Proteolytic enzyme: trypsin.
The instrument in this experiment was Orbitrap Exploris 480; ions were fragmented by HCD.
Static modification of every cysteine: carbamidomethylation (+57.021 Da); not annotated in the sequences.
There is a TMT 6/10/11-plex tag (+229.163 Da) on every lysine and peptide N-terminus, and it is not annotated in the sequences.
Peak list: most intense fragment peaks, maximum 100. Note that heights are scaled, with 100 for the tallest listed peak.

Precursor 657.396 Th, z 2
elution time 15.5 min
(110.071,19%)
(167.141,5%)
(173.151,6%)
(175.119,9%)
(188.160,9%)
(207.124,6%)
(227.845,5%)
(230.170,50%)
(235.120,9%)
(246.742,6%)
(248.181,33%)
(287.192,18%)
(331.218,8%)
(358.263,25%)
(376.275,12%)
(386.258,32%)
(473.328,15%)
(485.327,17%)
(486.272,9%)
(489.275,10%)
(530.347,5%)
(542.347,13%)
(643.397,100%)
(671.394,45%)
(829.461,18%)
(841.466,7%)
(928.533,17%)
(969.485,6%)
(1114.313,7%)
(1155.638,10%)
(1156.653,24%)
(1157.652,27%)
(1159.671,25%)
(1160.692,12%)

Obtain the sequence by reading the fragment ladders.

The precursor ion (m/z 657.396, charge 2+) has a neutral mass of 1312.777 Da.

From the C-terminus, the y series, with water plus one proton (19.018) as its origin:
y1 376.275: +357.257 = K(+229.16)
y2 473.328: +97.053 = P
y3 530.347: +57.019 = G
y4 643.397: +113.050 = P(+15.99)
y? 829.461: +186.064 = a gap, perhaps W, or A + D, or E + G
y? 928.533: +99.072 = V
Whole peptide (MH+) minus the last y ion: 385.25 = a gap, perhaps R, or G + V, after taking off the terminal +229.16

b ions, from the N-terminus, starting at a proton (1.007):
b1 287.192: +286.185 = G with the terminal +229.16
b2 386.258: +99.066 = V
b3 485.327: +99.069 = V
b4 542.347: +57.020 = G
b5 671.394: +129.047 = E
b? 841.466: +170.072 = an open gap
Beyond the last b ion, up to the whole peptide (MH+, less water): 454.31 = a gap, perhaps K(+229.16) + P

Peptide: GVVGEP(ox)GPK | calculated mass: 1312.776 Da.

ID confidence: fairly high, 90%
Annotated peaks:
* 376.275 = y1
* 473.328 = y2
* 530.347 = y3
* 643.397 = y4
* 829.461 = y6
* 928.533 = y7
* 287.192 = b1
* 386.258 = b2
* 485.327 = b3
* 542.347 = b4
* 671.394 = b5
* 841.466 = b7
* 358.263 = a2
* 230.170 = whole tag